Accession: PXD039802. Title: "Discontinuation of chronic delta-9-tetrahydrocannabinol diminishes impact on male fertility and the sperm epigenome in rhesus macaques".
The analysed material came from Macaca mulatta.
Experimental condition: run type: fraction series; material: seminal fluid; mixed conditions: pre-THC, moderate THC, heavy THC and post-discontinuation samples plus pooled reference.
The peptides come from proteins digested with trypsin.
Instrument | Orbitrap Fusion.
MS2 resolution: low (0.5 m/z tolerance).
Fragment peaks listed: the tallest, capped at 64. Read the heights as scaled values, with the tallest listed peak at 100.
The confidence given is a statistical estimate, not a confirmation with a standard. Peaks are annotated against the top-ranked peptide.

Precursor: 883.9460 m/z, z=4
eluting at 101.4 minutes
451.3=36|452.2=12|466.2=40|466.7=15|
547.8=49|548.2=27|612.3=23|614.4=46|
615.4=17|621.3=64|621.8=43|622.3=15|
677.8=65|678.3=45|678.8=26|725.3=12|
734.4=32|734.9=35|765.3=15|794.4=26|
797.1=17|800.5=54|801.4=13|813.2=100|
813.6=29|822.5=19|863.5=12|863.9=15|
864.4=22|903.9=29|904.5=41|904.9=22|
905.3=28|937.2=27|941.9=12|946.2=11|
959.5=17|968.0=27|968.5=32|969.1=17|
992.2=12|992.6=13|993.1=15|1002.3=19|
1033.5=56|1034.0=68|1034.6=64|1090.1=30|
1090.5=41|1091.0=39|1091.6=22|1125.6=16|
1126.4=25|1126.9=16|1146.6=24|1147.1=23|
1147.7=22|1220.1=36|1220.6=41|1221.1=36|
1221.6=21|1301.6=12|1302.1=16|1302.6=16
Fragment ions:
ion	m/z
y4	612.3
y5 +I	725.3
y10++	822.5
y11++ +Y	903.9
y12++ +Q	968.5
y13++ +M	1034.0
y14++ +L	1090.5
y15++ +L	1146.6
y16++ +F	1220.6
y17++ +Y	1302.1
b4	794.4
b5++ +H	466.2
b6++ +Y	547.8
b7++ +F	621.3
b8++ +L	677.8
b9++ +L	734.4
b11++ +MQ	863.9
Interpretation: [+304.2071]-C[+57.0215]VTEHYFLLMQYDELEK[+304.2071]IC[+57.0215]YNR (almost certain, 99%)
Modified residues: a TMTpro tag on the N-terminus, carbamidomethylation on C1, a TMTpro tag on K17 and carbamidomethylation on C19; Formula: C146[13C]14H244N34[15N]4O45S3; Theoretical neutral mass: 3531.7486 Da; Precursor error: +1.8 ppm; Share of listed intensity explained: 32%; Cleavages seen: 11 of 21; Neutral mass: 3531.755 Da; Order taken from the database: C1-E4, D13-K17, C19-R22